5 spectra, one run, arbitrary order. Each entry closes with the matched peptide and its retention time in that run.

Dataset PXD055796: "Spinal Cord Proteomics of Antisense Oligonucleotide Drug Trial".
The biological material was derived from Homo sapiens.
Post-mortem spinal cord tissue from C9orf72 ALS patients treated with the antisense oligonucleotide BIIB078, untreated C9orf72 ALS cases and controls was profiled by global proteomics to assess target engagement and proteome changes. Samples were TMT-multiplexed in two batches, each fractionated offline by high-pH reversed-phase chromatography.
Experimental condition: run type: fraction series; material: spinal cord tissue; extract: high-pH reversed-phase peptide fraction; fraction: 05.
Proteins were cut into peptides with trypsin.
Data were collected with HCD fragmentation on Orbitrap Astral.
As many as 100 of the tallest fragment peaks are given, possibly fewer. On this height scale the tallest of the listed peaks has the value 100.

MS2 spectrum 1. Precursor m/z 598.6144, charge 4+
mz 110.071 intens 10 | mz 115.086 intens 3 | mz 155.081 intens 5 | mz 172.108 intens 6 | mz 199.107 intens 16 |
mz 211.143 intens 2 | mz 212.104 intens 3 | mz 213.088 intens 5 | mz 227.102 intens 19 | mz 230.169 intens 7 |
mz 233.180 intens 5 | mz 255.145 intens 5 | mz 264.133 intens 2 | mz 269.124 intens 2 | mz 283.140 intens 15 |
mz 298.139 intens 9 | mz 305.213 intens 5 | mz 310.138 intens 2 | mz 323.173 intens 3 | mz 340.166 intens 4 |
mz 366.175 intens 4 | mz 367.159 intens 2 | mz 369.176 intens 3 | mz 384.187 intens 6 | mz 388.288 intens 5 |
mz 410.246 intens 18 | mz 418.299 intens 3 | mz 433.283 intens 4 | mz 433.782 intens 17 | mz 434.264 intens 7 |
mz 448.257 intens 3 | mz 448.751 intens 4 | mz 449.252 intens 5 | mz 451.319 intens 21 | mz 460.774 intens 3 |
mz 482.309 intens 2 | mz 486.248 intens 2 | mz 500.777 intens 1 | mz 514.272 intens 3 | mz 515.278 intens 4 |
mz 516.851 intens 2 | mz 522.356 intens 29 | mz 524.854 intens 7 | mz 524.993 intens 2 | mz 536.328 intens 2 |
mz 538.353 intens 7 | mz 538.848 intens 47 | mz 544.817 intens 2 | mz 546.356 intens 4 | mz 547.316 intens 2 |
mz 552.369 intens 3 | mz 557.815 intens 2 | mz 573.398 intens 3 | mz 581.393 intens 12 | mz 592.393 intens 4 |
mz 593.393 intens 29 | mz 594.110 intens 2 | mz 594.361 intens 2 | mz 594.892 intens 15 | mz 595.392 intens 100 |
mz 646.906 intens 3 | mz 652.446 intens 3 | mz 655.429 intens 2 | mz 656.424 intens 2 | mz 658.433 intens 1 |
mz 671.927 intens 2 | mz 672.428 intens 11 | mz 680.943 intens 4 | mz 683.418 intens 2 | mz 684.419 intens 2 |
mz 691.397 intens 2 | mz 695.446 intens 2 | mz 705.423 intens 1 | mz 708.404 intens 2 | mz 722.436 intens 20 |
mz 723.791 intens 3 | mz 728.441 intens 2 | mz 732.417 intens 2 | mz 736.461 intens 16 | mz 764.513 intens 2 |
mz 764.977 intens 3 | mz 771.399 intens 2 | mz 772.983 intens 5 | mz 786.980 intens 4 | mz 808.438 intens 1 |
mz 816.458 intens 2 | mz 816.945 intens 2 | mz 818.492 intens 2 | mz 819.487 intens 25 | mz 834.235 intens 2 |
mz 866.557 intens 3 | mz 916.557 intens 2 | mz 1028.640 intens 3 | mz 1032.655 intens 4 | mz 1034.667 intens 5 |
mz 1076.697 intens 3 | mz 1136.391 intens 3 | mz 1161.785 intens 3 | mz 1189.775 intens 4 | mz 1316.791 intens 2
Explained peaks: 155.08 is internal-PG, 199.11 is internal-TP, 211.14 is internal-PL, 227.10 is internal-PE, 283.14 is internal-PGQ, 298.14 is internal-PEA, 305.21 is whole tag, 369.18 is internal-PEAA, 384.19 is internal-PGQT, 410.25 is y5²⁺, 433.78 is b2²⁺, 451.32 is y1, 460.77 is y6²⁺, 482.31 is b3²⁺, 522.36 is y2, 538.85 is b4²⁺, 593.39 is y3, 594.11 is precursor-H2O⁴⁺, 594.36 is precursor-NH3⁴⁺, 595.39 is b5²⁺, 672.43 is b7²⁺, 722.44 is y4, 736.46 is b8²⁺, 786.98 is b9²⁺, 819.49 is y5, 866.56 is b2, 1076.70 is b4, 1161.79 is a5, 1189.78 is b5
Assignment: (tmtpro)-EK(tmtpro)PLLPGQTPEAAK(tmtpro)
How sure: very high, 99%
Also possible: nothing close
RT: 5.6 min

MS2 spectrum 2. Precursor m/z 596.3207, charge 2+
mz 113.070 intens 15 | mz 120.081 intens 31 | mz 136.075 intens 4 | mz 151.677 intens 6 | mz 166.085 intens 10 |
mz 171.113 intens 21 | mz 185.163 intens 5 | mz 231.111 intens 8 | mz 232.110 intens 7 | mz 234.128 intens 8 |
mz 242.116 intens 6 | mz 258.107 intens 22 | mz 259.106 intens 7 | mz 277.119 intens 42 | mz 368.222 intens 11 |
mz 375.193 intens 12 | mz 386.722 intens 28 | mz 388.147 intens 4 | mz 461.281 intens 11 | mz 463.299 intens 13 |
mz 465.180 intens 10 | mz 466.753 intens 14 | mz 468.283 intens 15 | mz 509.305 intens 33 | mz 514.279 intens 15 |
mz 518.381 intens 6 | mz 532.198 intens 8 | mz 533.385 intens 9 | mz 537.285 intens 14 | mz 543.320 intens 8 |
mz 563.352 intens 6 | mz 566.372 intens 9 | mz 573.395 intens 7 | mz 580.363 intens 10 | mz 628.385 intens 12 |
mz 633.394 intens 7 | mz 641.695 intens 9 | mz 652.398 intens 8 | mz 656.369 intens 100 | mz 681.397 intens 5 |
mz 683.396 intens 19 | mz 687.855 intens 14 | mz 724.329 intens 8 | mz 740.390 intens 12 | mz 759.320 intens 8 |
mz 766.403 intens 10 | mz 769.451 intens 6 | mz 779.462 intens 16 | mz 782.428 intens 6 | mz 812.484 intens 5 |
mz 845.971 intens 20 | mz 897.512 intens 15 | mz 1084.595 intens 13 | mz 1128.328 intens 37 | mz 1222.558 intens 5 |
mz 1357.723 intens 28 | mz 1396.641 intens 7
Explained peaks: 120.08 is imm(F), 166.09 is y1, 277.12 is y2-H2O, 509.31 is b2, 628.39 is a3, 656.37 is b3, 769.45 is b4, 897.51 is b5
Assignment: (tmtpro)-FGFLQEF
How sure: high, 95%
Also possible: nothing close
RT: 15.3 min

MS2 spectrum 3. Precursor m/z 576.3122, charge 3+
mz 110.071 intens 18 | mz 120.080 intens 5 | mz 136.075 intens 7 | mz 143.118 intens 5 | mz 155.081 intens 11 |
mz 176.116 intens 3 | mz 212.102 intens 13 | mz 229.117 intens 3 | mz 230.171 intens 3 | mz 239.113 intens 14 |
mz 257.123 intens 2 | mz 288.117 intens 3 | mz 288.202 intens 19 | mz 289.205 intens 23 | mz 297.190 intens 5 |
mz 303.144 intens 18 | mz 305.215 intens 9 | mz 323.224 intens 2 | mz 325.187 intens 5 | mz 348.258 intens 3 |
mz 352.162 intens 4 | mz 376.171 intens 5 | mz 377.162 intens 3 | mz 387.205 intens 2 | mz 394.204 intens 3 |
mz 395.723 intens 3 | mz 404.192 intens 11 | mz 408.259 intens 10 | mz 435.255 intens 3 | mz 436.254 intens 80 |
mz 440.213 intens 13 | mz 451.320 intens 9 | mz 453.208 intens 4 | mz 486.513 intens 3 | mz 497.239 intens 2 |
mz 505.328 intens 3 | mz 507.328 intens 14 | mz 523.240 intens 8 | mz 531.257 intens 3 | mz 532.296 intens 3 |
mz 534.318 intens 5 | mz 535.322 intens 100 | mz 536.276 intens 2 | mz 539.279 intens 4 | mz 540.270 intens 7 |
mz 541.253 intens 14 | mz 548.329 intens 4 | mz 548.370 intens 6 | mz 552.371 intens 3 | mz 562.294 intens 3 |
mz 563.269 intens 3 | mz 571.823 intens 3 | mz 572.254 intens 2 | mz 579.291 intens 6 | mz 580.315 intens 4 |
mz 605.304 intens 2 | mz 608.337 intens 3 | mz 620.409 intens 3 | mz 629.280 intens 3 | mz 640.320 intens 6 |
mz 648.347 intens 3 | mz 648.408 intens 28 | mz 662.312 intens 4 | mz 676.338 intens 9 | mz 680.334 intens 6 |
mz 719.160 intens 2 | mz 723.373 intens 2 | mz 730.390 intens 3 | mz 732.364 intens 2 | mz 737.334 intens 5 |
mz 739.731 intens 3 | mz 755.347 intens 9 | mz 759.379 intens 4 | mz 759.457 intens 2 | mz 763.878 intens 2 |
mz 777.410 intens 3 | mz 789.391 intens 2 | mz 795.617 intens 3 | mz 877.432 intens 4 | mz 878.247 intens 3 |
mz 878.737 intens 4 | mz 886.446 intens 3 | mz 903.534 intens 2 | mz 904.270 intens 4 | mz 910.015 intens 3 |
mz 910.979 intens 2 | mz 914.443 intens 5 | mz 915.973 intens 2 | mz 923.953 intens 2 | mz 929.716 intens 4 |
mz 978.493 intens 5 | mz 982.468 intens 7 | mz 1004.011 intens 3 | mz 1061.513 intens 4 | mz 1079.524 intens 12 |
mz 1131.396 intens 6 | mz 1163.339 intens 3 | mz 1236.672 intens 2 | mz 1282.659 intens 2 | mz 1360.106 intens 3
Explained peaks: 110.07 is imm(H), 120.08 is imm(F), 155.08 is internal-PG, 212.10 is internal-PGG, 229.12 is internal-ID, 239.11 is internal-HT, 303.14 is y2, 305.22 is whole tag, 325.19 is internal-IPGG, 352.16 is internal-DVH, 376.17 is internal-HTH, 404.19 is y3, 408.26 is a1, 436.25 is b1, 440.21 is internal-PGGID, 453.21 is internal-DVHT, 507.33 is a2, 523.24 is y4-H2O, 531.26 is y10-H2O²⁺, 535.32 is b2, 539.28 is internal-PGGIDV, 540.27 is y10²⁺, 541.25 is y4, 620.41 is a3, 640.32 is y5, 648.41 is b3, 737.33 is y6-H2O, 755.35 is y6, 982.47 is y9, 1061.51 is y10-H2O, 1079.52 is y10
Assignment: (tmtpro)-MVIPGGIDVHTHF
How sure: very high, 99%
Also possible: nothing close
RT: 9.5 min

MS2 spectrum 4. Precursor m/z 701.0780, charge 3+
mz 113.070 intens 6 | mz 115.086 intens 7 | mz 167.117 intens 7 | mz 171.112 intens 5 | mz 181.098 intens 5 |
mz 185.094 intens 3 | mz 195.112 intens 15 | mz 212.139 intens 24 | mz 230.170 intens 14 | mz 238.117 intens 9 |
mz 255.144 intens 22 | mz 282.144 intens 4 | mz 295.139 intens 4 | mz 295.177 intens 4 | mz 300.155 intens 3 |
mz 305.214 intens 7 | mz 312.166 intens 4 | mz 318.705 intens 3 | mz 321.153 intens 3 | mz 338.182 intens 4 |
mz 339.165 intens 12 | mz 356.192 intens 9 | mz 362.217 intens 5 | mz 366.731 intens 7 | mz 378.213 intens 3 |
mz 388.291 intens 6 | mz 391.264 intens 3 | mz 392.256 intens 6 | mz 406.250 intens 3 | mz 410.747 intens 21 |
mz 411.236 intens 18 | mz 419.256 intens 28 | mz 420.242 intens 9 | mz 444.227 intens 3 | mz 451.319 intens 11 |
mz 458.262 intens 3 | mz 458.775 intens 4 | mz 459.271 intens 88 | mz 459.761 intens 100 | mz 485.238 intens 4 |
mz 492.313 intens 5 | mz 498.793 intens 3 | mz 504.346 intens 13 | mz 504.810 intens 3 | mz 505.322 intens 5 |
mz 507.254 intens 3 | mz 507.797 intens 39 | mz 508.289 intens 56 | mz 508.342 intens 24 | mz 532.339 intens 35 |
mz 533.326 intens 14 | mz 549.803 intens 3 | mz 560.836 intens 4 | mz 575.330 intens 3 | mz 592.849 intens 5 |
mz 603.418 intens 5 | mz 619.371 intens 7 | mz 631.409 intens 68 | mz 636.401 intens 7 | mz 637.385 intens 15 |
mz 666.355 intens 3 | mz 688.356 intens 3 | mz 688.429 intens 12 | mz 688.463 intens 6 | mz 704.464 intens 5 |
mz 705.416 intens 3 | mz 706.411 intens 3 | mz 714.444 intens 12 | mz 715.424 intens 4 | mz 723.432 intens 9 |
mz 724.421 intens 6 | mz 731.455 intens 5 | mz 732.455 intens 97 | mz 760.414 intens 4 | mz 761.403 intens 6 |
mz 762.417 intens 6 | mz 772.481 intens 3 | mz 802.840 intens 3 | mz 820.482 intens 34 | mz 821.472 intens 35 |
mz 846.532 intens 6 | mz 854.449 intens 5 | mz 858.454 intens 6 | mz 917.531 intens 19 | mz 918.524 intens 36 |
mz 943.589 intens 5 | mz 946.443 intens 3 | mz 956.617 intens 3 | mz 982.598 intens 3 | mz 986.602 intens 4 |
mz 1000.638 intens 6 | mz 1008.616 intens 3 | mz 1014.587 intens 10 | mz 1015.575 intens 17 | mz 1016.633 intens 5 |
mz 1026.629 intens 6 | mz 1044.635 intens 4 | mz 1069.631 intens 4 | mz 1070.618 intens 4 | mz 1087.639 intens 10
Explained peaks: 167.12 is internal-PP-CO, 195.11 is internal-PP, 255.14 is internal-PR(cit), 282.14 is internal-PPS, 305.21 is whole tag, 318.71 is y3²⁺, 338.18 is internal-TPR(cit)-H2O, 356.19 is internal-TPR(cit), 362.22 is y4²⁺, 391.26 is a1, 410.75 is y5²⁺, 419.26 is b1, 451.32 is y1, 459.27 is y6²⁺, 498.79 is y7-H2O²⁺, 504.35 is a2, 507.25 is internal-PPPSQ, 507.80 is y7²⁺, 508.34 is y2, 532.34 is b2, 549.80 is y8-NH3²⁺, 592.85 is b8²⁺, 603.42 is a3, 619.37 is y3-NH3, 631.41 is b3, 636.40 is y3, 704.46 is a4, 705.42 is y4-H2O, 706.41 is y4-NH3, 714.44 is b4-H2O, 715.42 is b4-NH3, 723.43 is y4, 724.42 is b11-H2O²⁺, 732.46 is b4, 820.48 is y5, 917.53 is y6, 986.60 is b6, 1014.59 is y7, 1069.63 is b7-H2O, 1070.62 is b7-NH3, 1087.64 is b7
Assignment: (tmtpro)-NIVTPR(cit)TPPPSQGK(tmtpro)
How sure: high, 90%
Also possible: nothing close
RT: 4.8 min

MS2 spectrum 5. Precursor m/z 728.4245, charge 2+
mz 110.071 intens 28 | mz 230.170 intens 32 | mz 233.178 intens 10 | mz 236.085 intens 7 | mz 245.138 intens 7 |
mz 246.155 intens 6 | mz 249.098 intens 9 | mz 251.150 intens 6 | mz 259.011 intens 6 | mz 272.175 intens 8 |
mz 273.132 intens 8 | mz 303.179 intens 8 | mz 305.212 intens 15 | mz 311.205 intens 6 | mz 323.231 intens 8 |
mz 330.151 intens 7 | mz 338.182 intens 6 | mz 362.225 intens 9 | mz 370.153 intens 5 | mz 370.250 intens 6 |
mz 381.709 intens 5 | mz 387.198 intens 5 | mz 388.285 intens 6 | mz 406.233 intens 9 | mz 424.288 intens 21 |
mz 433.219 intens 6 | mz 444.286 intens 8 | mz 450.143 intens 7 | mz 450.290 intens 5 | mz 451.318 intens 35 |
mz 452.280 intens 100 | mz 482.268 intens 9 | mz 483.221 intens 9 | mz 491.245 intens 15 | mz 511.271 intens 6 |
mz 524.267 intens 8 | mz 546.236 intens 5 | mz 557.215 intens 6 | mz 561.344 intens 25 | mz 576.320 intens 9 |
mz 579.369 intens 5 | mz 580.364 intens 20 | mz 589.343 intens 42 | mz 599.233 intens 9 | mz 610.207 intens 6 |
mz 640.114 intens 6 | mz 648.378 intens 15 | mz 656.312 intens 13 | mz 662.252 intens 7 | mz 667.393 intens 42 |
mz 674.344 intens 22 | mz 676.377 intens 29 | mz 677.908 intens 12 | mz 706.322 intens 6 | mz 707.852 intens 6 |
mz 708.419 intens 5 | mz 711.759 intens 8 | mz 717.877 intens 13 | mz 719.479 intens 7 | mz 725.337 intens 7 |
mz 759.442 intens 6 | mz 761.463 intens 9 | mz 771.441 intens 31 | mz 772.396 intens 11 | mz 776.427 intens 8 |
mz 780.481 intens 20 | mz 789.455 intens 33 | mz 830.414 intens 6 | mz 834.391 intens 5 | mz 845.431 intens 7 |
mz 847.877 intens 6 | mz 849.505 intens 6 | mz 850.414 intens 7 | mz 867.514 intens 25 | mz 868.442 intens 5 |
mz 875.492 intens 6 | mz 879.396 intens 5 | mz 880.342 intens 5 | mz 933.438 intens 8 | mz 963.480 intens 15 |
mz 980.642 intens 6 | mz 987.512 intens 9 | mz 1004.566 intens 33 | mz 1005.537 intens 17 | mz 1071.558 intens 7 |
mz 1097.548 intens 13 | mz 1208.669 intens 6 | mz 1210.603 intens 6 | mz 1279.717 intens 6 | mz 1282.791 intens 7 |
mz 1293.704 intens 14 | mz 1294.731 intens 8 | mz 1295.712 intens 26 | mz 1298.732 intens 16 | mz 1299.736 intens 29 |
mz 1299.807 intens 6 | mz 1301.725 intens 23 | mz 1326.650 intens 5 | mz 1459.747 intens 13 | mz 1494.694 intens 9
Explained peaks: 110.07 is imm(H), 338.18 is internal-HSL, 424.29 is a1, 451.32 is y1, 452.28 is b1, 561.34 is a2, 580.36 is y2, 589.34 is b2, 648.38 is a3, 667.39 is y3, 676.38 is b3, 761.46 is a4, 771.44 is b4-H2O, 780.48 is y4, 789.46 is b4, 849.51 is y5-H2O, 867.51 is y5, 987.51 is b6-H2O, 1004.57 is y6, 1005.54 is b6
Assignment: (tmtpro)-FHSLSEK(tmtpro)
How sure: very high, 99%
Also possible: nothing close
RT: 2.8 min